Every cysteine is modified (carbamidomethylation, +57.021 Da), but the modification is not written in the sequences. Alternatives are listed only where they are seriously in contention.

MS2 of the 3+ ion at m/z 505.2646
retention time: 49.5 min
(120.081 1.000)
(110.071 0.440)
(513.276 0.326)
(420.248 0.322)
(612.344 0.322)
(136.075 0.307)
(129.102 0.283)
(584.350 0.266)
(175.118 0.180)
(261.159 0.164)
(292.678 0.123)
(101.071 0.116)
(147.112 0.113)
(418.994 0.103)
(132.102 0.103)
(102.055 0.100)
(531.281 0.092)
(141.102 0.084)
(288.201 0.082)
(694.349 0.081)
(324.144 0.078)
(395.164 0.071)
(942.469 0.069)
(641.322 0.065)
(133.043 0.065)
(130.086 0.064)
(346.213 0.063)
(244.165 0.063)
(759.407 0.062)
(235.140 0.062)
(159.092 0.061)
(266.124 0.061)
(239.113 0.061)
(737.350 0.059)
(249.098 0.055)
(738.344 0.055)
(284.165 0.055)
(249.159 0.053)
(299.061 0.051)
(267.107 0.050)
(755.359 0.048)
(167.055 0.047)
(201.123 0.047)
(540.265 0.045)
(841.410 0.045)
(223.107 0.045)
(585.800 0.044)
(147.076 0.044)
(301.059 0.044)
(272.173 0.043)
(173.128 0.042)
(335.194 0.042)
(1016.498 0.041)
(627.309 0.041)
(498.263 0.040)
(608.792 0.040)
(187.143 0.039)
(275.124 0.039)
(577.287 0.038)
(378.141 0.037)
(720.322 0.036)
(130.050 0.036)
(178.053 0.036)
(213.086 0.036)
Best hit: LRENVFQEHQTL
Estimated confidence: near certain, 99%
Could also be: -
Modified residues: none | Chemical formula: C66H104N20O21 | Calculated mass: 1512.7685 Da | Intensity explained: 47% | Bond coverage: 8 of 11 | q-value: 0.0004 | Species: Homo sapiens | Measured neutral mass: 1512.772 Da
Annotation:
(120.081 1.000) "Imm-F"
(110.071 0.440) "Imm-H"
(513.276 0.326) "b4"
(420.248 0.322) "n/a"
(612.344 0.322) "b5"
(136.075 0.307) "n/a"
(129.102 0.283) "n/a"
(584.350 0.266) "a5"
(175.118 0.180) "n/a"
(261.159 0.164) "n/a"
(292.678 0.123) "n/a"
(101.071 0.116) "Imm-Q"
(147.112 0.113) "n/a"
(418.994 0.103) "n/a"
(132.102 0.103) "y1"
(102.055 0.100) "Imm-E"
(531.281 0.092) "n/a"
(141.102 0.084) "n/a"
(288.201 0.082) "n/a"
(694.349 0.081) "n/a"
(324.144 0.078) "n/a"
(395.164 0.071) "int. QEH"
(942.469 0.069) "n/a"
(641.322 0.065) "b10(2+)"
(133.043 0.065) "n/a"
(130.086 0.064) "n/a"
(346.213 0.063) "n/a"
(244.165 0.063) "n/a"
(759.407 0.062) "b6"
(235.140 0.062) "n/a"
(159.092 0.061) "n/a"
(266.124 0.061) "n/a"
(239.113 0.061) "n/a"
(737.350 0.059) "y6-18"
(249.098 0.055) "n/a"
(738.344 0.055) "y6-17"
(284.165 0.055) "n/a"
(249.159 0.053) "n/a"
(299.061 0.051) "n/a"
(267.107 0.050) "n/a"
(755.359 0.048) "y6"
(167.055 0.047) "n/a"
(201.123 0.047) "n/a"
(540.265 0.045) "n/a"
(841.410 0.045) "n/a"
(223.107 0.045) "n/a"
(585.800 0.044) "n/a"
(147.076 0.044) "n/a"
(301.059 0.044) "n/a"
(272.173 0.043) "n/a"
(173.128 0.042) "n/a"
(335.194 0.042) "n/a"
(1016.498 0.041) "b8"
(627.309 0.041) "y5"
(498.263 0.040) "y4"
(608.792 0.040) "n/a"
(187.143 0.039) "n/a"
(275.124 0.039) "n/a"
(577.287 0.038) "b9(2+)"
(378.141 0.037) "n/a"
(720.322 0.036) "n/a"
(130.050 0.036) "n/a"
(178.053 0.036) "n/a"
(213.086 0.036) "n/a"

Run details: The sample derives from Homo sapiens. The protein sample was treated with trypsin for digestion. How were the spectra acquired? On Q Exactive, using HCD.